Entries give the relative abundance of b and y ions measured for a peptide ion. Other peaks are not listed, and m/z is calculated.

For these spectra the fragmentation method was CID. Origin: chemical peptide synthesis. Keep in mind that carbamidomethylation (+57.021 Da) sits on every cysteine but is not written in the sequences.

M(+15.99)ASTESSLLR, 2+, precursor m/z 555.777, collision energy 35
MZ 175.119 INT 0.07 = y1
MZ 219.080 INT 0.51 = b2
MZ 288.179 INT 0.24 = y5²⁺
MZ 288.203 INT 0.24 = y2
MZ 306.112 INT 0.16 = b3
MZ 352.701 INT 0.01 = y6²⁺
MZ 401.287 INT 0.12 = y3
MZ 403.224 INT 0.02 = y7²⁺
MZ 407.159 INT 0.05 = b4
MZ 446.740 INT 0.04 = y8²⁺
MZ 482.259 INT 0.05 = y9²⁺
MZ 488.319 INT 0.21 = y4
MZ 536.202 INT 0.27 = b5
MZ 575.351 INT 0.62 = y5
MZ 623.234 INT 0.07 = b6
MZ 704.394 INT 0.38 = y6
MZ 710.266 INT 0.03 = b7
MZ 805.441 INT 0.75 = y7
MZ 823.350 INT 0.05 = b8
MZ 892.473 INT 1.00 = y8
MZ 936.434 INT 0.11 = b9
MZ 963.511 INT 0.12 = y9

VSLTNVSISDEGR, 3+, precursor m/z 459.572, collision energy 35
MZ 175.119 INT 0.05 = y1
MZ 181.095 INT 0.02 = y3²⁺
MZ 187.108 INT 0.13 = b2
MZ 232.140 INT 0.06 = y2
MZ 238.609 INT 0.03 = y4²⁺
MZ 282.125 INT 0.38 = y5²⁺
MZ 300.192 INT 0.02 = b3
MZ 338.667 INT 0.22 = y6²⁺
MZ 361.183 INT 0.15 = y3
MZ 382.183 INT 0.20 = y7²⁺
MZ 401.239 INT 0.05 = b4
MZ 431.717 INT 0.27 = y8²⁺
MZ 476.210 INT 0.31 = y4
MZ 488.738 INT 0.01 = y9²⁺
MZ 515.282 INT 0.09 = b5
MZ 539.262 INT 0.05 = y10²⁺
MZ 563.242 INT 1.00 = y5
MZ 595.804 INT 0.04 = y11²⁺
MZ 614.351 INT 0.10 = b6
MZ 639.320 INT 0.05 = y12²⁺
MZ 676.326 INT 0.25 = y6
MZ 701.383 INT 0.08 = b7
MZ 763.358 INT 0.06 = y7
MZ 814.467 INT 0.05 = b8
MZ 862.427 INT 0.01 = y8
MZ 901.499 INT 0.01 = b9
MZ 1202.590 INT 0.01 = b12

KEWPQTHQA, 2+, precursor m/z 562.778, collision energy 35
MZ 218.114 INT 0.13 = y2
MZ 258.145 INT 0.06 = b2
MZ 271.142 INT 0.01 = b4²⁺
MZ 341.169 INT 0.05 = y6²⁺
MZ 355.172 INT 0.11 = y3
MZ 444.224 INT 0.33 = b3
MZ 454.225 INT 0.10 = b7²⁺
MZ 456.220 INT 0.10 = y4
MZ 498.730 INT 0.01 = y8²⁺
MZ 518.254 INT 1.00 = b8²⁺
MZ 541.277 INT 0.07 = b4
MZ 584.279 INT 0.03 = y5
MZ 669.336 INT 0.08 = b5
MZ 681.331 INT 0.68 = y6
MZ 770.383 INT 0.08 = b6
MZ 867.411 INT 0.40 = y7
MZ 907.442 INT 0.61 = b7
MZ 996.453 INT 0.22 = y8

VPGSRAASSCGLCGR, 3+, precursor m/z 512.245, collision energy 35
MZ 175.119 INT 0.02 = y1
MZ 196.589 INT 0.01 = y3²⁺
MZ 197.128 INT 0.06 = b2
MZ 232.140 INT 0.07 = y2
MZ 249.145 INT 0.01 = b5²⁺
MZ 253.131 INT 0.01 = y4²⁺
MZ 254.150 INT 0.01 = b3
MZ 281.642 INT 0.01 = y5²⁺
MZ 320.182 INT 0.03 = b7²⁺
MZ 341.182 INT 0.01 = b4
MZ 361.657 INT 0.09 = y6²⁺
MZ 363.698 INT 0.03 = b8²⁺
MZ 392.171 INT 0.15 = y3
MZ 405.173 INT 0.04 = y7²⁺
MZ 407.214 INT 0.04 = b9²⁺
MZ 484.208 INT 0.08 = y9²⁺
MZ 487.230 INT 0.21 = b10²⁺
MZ 497.283 INT 0.12 = b5
MZ 519.726 INT 0.01 = y10²⁺
MZ 562.277 INT 0.23 = y5
MZ 568.320 INT 0.01 = b6
MZ 572.282 INT 0.06 = b12²⁺
MZ 597.777 INT 0.04 = y11²⁺
MZ 639.357 INT 0.05 = b7
MZ 652.298 INT 0.05 = b13²⁺
MZ 669.804 INT 1.00 = y13²⁺
MZ 680.808 INT 0.01 = b14²⁺
MZ 718.330 INT 0.89 = y14²⁺
MZ 722.307 INT 0.08 = y6
MZ 726.389 INT 0.03 = b8
MZ 809.339 INT 0.02 = y7
MZ 813.421 INT 0.02 = b9
MZ 896.371 INT 0.02 = y8
MZ 967.408 INT 0.01 = y9
MZ 973.452 INT 0.01 = b10
MZ 1030.474 INT 0.01 = b11
MZ 1038.446 INT 0.01 = y10
MZ 1143.557 INT 0.01 = b12

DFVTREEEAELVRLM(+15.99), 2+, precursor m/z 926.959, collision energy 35
MZ 263.103 INT 0.01 = b2
MZ 279.137 INT 0.01 = y2
MZ 362.171 INT 0.01 = b3
MZ 424.239 INT 0.01 = y7²⁺
MZ 435.238 INT 0.02 = y3
MZ 439.206 INT 0.01 = b7²⁺
MZ 463.219 INT 0.01 = b4
MZ 488.760 INT 0.01 = y8²⁺
MZ 503.727 INT 0.01 = b8²⁺
MZ 534.307 INT 0.01 = y4
MZ 539.246 INT 0.01 = b9²⁺
MZ 553.282 INT 0.01 = y9²⁺
MZ 603.767 INT 0.01 = b10²⁺
MZ 617.803 INT 0.01 = y10²⁺
MZ 619.320 INT 0.03 = b5
MZ 647.391 INT 0.08 = y5
MZ 660.309 INT 0.01 = b11²⁺
MZ 695.853 INT 0.01 = y11²⁺
MZ 709.844 INT 0.01 = b12²⁺
MZ 746.377 INT 0.02 = y12²⁺
MZ 748.362 INT 0.03 = b6
MZ 776.433 INT 0.04 = y6
MZ 787.894 INT 0.16 = b13²⁺
MZ 795.911 INT 0.06 = y13²⁺
MZ 844.436 INT 0.16 = b14²⁺
MZ 847.471 INT 0.11 = y7
MZ 869.446 INT 1.00 = y14²⁺
MZ 877.405 INT 0.12 = b7
MZ 976.513 INT 0.06 = y8
MZ 1006.448 INT 0.23 = b8
MZ 1077.485 INT 0.03 = b9
MZ 1105.556 INT 0.03 = y9
MZ 1206.527 INT 0.13 = b10
MZ 1234.598 INT 0.03 = y10
MZ 1319.611 INT 0.03 = b11
MZ 1390.699 INT 0.01 = y11
MZ 1418.680 INT 0.04 = b12
MZ 1491.747 INT 0.01 = y12
MZ 1574.781 INT 0.01 = b13
MZ 1687.865 INT 0.01 = b14

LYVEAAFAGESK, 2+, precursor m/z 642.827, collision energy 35
MZ 234.145 INT 0.08 = y2
MZ 277.155 INT 0.36 = b2
MZ 319.661 INT 0.01 = y6²⁺
MZ 355.179 INT 0.01 = y7²⁺
MZ 363.187 INT 0.06 = y3
MZ 376.223 INT 0.14 = b3
MZ 420.209 INT 0.28 = y4
MZ 455.219 INT 0.01 = y9²⁺
MZ 491.246 INT 0.21 = y5
MZ 505.266 INT 0.29 = b4
MZ 576.303 INT 0.20 = b5
MZ 586.285 INT 0.04 = y11²⁺
MZ 638.314 INT 0.06 = y6
MZ 647.340 INT 0.01 = b6
MZ 709.352 INT 0.44 = y7
MZ 780.389 INT 0.41 = y8
MZ 794.408 INT 0.16 = b7
MZ 865.445 INT 0.21 = b8
MZ 909.431 INT 0.62 = y9
MZ 922.467 INT 0.09 = b9
MZ 1008.500 INT 1.00 = y10
MZ 1051.510 INT 0.14 = b10
MZ 1138.542 INT 0.04 = b11
MZ 1171.563 INT 0.03 = y11

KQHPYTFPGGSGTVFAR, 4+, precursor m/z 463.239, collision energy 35
MZ 129.084 INT 0.01 = b2²⁺
MZ 132.078 INT 0.01 = b3³⁺
MZ 175.119 INT 0.06 = y1
MZ 197.116 INT 0.03 = y3²⁺
MZ 197.614 INT 0.03 = b3²⁺
MZ 246.140 INT 0.10 = b4²⁺
MZ 246.156 INT 0.10 = y2
MZ 246.650 INT 0.10 = y4²⁺
MZ 257.161 INT 0.02 = b2
MZ 297.174 INT 0.04 = y5²⁺
MZ 301.489 INT 0.01 = b7³⁺
MZ 325.685 INT 0.03 = y6²⁺
MZ 327.672 INT 0.11 = b5²⁺
MZ 333.840 INT 0.03 = b8³⁺
MZ 352.847 INT 0.06 = b9³⁺
MZ 369.201 INT 0.04 = y7²⁺
MZ 371.854 INT 0.11 = b10³⁺
MZ 378.195 INT 0.09 = b6²⁺
MZ 393.224 INT 1.00 = y3
MZ 394.220 INT 0.53 = b3
MZ 397.711 INT 0.03 = y8²⁺
MZ 400.865 INT 0.08 = b11³⁺
MZ 419.872 INT 0.10 = b12³⁺
MZ 426.222 INT 0.05 = y9²⁺
MZ 451.730 INT 0.47 = b7²⁺
MZ 453.554 INT 0.16 = b13³⁺
MZ 474.749 INT 0.36 = y10²⁺
MZ 486.577 INT 0.34 = b14³⁺
MZ 491.272 INT 0.02 = b4
MZ 492.293 INT 0.16 = y4
MZ 500.256 INT 0.03 = b8²⁺
MZ 528.767 INT 0.12 = b9²⁺
MZ 535.600 INT 0.08 = b15³⁺
MZ 548.283 INT 0.10 = y11²⁺
MZ 557.277 INT 0.32 = b10²⁺
MZ 559.279 INT 0.05 = b16³⁺
MZ 574.618 INT 0.05 = y16³⁺
MZ 593.341 INT 0.10 = y5
MZ 600.793 INT 0.10 = b11²⁺
MZ 629.304 INT 0.18 = b12²⁺
MZ 650.362 INT 0.04 = y6
MZ 654.336 INT 0.04 = b5
MZ 679.828 INT 0.15 = b13²⁺
MZ 680.338 INT 0.15 = y13²⁺
MZ 728.865 INT 0.01 = y14²⁺
MZ 729.362 INT 0.04 = b14²⁺
MZ 737.394 INT 0.01 = y7
MZ 755.383 INT 0.02 = b6
MZ 794.416 INT 0.01 = y8
MZ 797.394 INT 0.01 = y15²⁺
MZ 838.415 INT 0.01 = b16²⁺
MZ 851.437 INT 0.01 = y9
MZ 902.452 INT 0.02 = b7
MZ 948.490 INT 0.01 = y10
MZ 1095.558 INT 0.01 = y11

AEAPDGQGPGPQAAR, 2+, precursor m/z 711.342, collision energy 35
MZ 201.087 INT 0.01 = b2
MZ 246.156 INT 0.02 = y2
MZ 272.124 INT 0.02 = b3
MZ 317.193 INT 0.03 = y3
MZ 348.693 INT 0.01 = y7²⁺
MZ 369.177 INT 0.01 = b4
MZ 377.204 INT 0.01 = y8²⁺
MZ 441.233 INT 0.01 = y9²⁺
MZ 469.744 INT 0.02 = y10²⁺
MZ 484.204 INT 0.03 = b5
MZ 527.257 INT 0.01 = y11²⁺
MZ 541.225 INT 0.01 = b6
MZ 542.305 INT 0.04 = y5
MZ 575.784 INT 1.00 = y12²⁺
MZ 599.326 INT 0.02 = y6
MZ 611.302 INT 0.67 = y13²⁺
MZ 669.284 INT 0.15 = b7
MZ 675.823 INT 0.03 = y14²⁺
MZ 696.379 INT 0.18 = y7
MZ 726.305 INT 0.05 = b8
MZ 753.400 INT 0.29 = y8
MZ 823.358 INT 0.01 = b9
MZ 880.380 INT 0.03 = b10
MZ 881.459 INT 0.04 = y9
MZ 938.480 INT 0.11 = y10
MZ 977.432 INT 0.01 = b11
MZ 1053.507 INT 0.02 = y11
MZ 1105.491 INT 0.05 = b12
MZ 1150.560 INT 0.07 = y12
MZ 1176.528 INT 0.03 = b13
MZ 1221.597 INT 0.02 = y13
MZ 1247.565 INT 0.05 = b14

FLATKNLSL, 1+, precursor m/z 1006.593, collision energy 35
MZ 332.197 INT 0.02 = b3
MZ 332.218 INT 0.02 = y3
MZ 433.245 INT 0.11 = b4
MZ 446.261 INT 0.01 = y4
MZ 561.340 INT 0.13 = b5
MZ 574.356 INT 0.12 = y5
MZ 675.382 INT 0.52 = b6
MZ 675.404 INT 0.52 = y6
MZ 746.441 INT 0.16 = y7
MZ 788.466 INT 1.00 = b7
MZ 859.525 INT 0.02 = y8
MZ 875.499 INT 0.62 = b8

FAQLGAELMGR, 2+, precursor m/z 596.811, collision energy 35
MZ 175.119 INT 0.06 = y1
MZ 219.113 INT 0.05 = b2
MZ 232.140 INT 0.16 = y2
MZ 303.157 INT 0.01 = y5²⁺
MZ 338.676 INT 0.01 = y6²⁺
MZ 347.171 INT 0.32 = b3
MZ 363.181 INT 0.23 = y3
MZ 367.187 INT 0.01 = y7²⁺
MZ 460.255 INT 0.32 = b4
MZ 476.265 INT 0.21 = y4
MZ 487.758 INT 0.33 = y9²⁺
MZ 517.277 INT 0.10 = b5
MZ 523.277 INT 0.05 = y10²⁺
MZ 588.314 INT 0.42 = b6
MZ 605.308 INT 0.23 = y5
MZ 676.345 INT 0.22 = y6
MZ 717.357 INT 0.12 = b7
MZ 733.366 INT 1.00 = y7
MZ 830.441 INT 0.14 = b8
MZ 846.450 INT 0.41 = y8
MZ 961.481 INT 0.18 = b9
MZ 974.509 INT 0.07 = y9
MZ 1018.503 INT 0.03 = b10
MZ 1045.546 INT 0.02 = y10

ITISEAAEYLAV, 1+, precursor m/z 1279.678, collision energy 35
MZ 544.298 INT 0.01 = b5
MZ 686.372 INT 0.02 = b7
MZ 736.388 INT 0.02 = y7
MZ 815.415 INT 0.10 = b8
MZ 865.430 INT 0.12 = y8
MZ 952.462 INT 0.05 = y9
MZ 978.478 INT 0.48 = b9
MZ 1091.562 INT 0.65 = b10
MZ 1162.599 INT 1.00 = b11

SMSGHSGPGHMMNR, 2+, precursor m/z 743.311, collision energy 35
MZ 219.080 INT 0.01 = b2
MZ 289.162 INT 0.05 = y2
MZ 306.112 INT 0.01 = b3
MZ 363.133 INT 0.01 = b4
MZ 420.202 INT 0.15 = y3
MZ 421.692 INT 0.01 = y7²⁺
MZ 450.202 INT 0.01 = y8²⁺
MZ 493.718 INT 0.06 = y9²⁺
MZ 500.192 INT 0.22 = b5
MZ 551.243 INT 0.35 = y4
MZ 562.248 INT 0.24 = y10²⁺
MZ 587.224 INT 0.35 = b6
MZ 590.759 INT 0.20 = y11²⁺
MZ 599.234 INT 0.01 = b12²⁺
MZ 634.275 INT 0.69 = y12²⁺
MZ 644.246 INT 0.17 = b7
MZ 656.255 INT 0.04 = b13²⁺
MZ 688.302 INT 0.16 = y5
MZ 699.795 INT 0.05 = y13²⁺
MZ 798.320 INT 0.06 = b9
MZ 842.376 INT 0.59 = y7
MZ 899.397 INT 1.00 = y8
MZ 935.379 INT 0.22 = b10
MZ 986.430 INT 1.00 = y9
MZ 1066.419 INT 0.12 = b11
MZ 1123.488 INT 0.05 = y10
MZ 1180.510 INT 0.03 = y11
MZ 1197.460 INT 0.07 = b12
MZ 1267.542 INT 0.06 = y12
MZ 1311.503 INT 0.11 = b13

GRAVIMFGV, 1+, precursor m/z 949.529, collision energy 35
MZ 285.167 INT 0.02 = b3
MZ 322.176 INT 0.04 = y3
MZ 384.235 INT 0.07 = b4
MZ 453.217 INT 0.09 = y4
MZ 497.319 INT 0.15 = b5
MZ 566.301 INT 0.06 = y5
MZ 628.360 INT 0.35 = b6
MZ 665.369 INT 0.03 = y6
MZ 736.406 INT 0.01 = y7
MZ 775.428 INT 0.27 = b7
MZ 832.450 INT 1.00 = b8
MZ 892.507 INT 0.06 = y8

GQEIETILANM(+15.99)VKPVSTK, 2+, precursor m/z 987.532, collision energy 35
MZ 315.130 INT 0.01 = b3
MZ 335.193 INT 0.03 = y3
MZ 428.214 INT 0.01 = b4
MZ 434.261 INT 0.01 = y4
MZ 510.281 INT 0.01 = y9²⁺
MZ 531.314 INT 0.18 = y5
MZ 557.257 INT 0.02 = b5
MZ 602.342 INT 0.01 = y11²⁺
MZ 658.304 INT 0.02 = b6
MZ 659.409 INT 0.05 = y6
MZ 709.408 INT 0.02 = y13²⁺
MZ 722.379 INT 0.01 = b13²⁺
MZ 758.477 INT 0.03 = y7
MZ 771.388 INT 0.03 = b7
MZ 773.929 INT 0.02 = y14²⁺
MZ 820.440 INT 0.01 = b15²⁺
MZ 830.471 INT 0.03 = y15²⁺
MZ 884.472 INT 0.03 = b8
MZ 894.992 INT 0.05 = y16²⁺
MZ 905.512 INT 0.05 = y8
MZ 914.480 INT 0.02 = b17²⁺
MZ 955.509 INT 1.00 = b9
MZ 959.022 INT 0.02 = y17²⁺
MZ 1019.555 INT 0.08 = y9
MZ 1069.552 INT 0.01 = b10
MZ 1090.593 INT 0.13 = y10
MZ 1203.677 INT 0.20 = y11
MZ 1216.588 INT 0.03 = b11
MZ 1315.656 INT 0.05 = b12
MZ 1316.761 INT 0.05 = y12
MZ 1417.808 INT 0.05 = y13
MZ 1443.751 INT 0.05 = b13
MZ 1540.804 INT 0.01 = b14
MZ 1546.851 INT 0.03 = y14
MZ 1639.872 INT 0.04 = b15
MZ 1659.935 INT 0.01 = y15
MZ 1726.904 INT 0.01 = b16
MZ 1788.978 INT 0.01 = y16
MZ 1827.952 INT 0.01 = b17